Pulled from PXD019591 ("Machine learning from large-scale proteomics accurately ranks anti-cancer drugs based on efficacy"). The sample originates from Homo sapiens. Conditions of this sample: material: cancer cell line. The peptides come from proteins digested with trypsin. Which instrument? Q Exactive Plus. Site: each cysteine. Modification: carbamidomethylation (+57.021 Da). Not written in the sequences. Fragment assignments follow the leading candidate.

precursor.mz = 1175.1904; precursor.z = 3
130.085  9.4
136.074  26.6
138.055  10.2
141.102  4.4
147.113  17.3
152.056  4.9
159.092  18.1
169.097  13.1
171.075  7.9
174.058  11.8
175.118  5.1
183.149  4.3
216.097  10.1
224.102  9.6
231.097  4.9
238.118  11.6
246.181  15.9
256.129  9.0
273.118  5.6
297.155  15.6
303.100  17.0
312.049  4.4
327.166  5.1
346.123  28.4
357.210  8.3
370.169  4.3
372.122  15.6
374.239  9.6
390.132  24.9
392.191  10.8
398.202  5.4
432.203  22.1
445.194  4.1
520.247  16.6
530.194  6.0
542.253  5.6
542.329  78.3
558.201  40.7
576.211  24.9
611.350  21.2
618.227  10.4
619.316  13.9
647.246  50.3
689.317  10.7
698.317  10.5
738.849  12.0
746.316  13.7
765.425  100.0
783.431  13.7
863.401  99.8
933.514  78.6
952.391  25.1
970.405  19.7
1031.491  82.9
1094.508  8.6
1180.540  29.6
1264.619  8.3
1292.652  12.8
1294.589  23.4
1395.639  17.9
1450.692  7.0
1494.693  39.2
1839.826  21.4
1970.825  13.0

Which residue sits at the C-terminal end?
Lysine [K].

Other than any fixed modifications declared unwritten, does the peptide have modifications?
Yes. The peptide carries the following: acetylation on the N-terminus and phosphorylation on S27.

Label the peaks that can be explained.
- y1, 147.113
- y2, 246.181
- y3, 374.239
- y5, 542.329
- y8, 863.401
- y8^2+, 432.203
- y10, 1031.491
- b1, 174.058
- b2, 303.100
- b3, 390.132
- b4, 576.211
- b5, 647.246
- b6, 746.316
- b8, 970.405
- b10, 1180.540
- b11, 1294.589
- b12, 1395.639
- b12^2+, 698.317
- b13, 1494.693
- b16, 1839.826
- y1-17, 130.085
- y3-17, 357.210
- y6-98, 611.350
- y8-98, 765.425
- y10-98, 933.514
- y14-98, 1292.652
- b3-18, 372.122
- b4-18, 558.201
- b8-18, 952.391
- b12-18^2+, 689.317
- b13-18^2+, 738.849
- PA-28 internal, 141.102
- PA internal, 169.097
- NT internal, 216.097
- TE internal, 231.097
- SPA-18 internal, 238.118
- SPA internal, 256.129
- TNG internal, 273.118
- PAQ internal, 297.155
- TED internal, 346.123
- VTED internal, 445.194
- PGS(ph)PAQ internal, 618.227
- immonium Y, 136.074
- immonium W, 159.092

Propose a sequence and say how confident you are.
(ac)-MESWAVSHPLNTVTEDMYTNGSPAPGS(ph)PAQVK
Estimated confidence: confident, 99%

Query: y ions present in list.
y1, y2, y3, y5, y8 and y10.

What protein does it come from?
Isoform 2 of 55 kDa erythrocyte membrane protein (MPP1, Q00013-2), residues 1 to 32.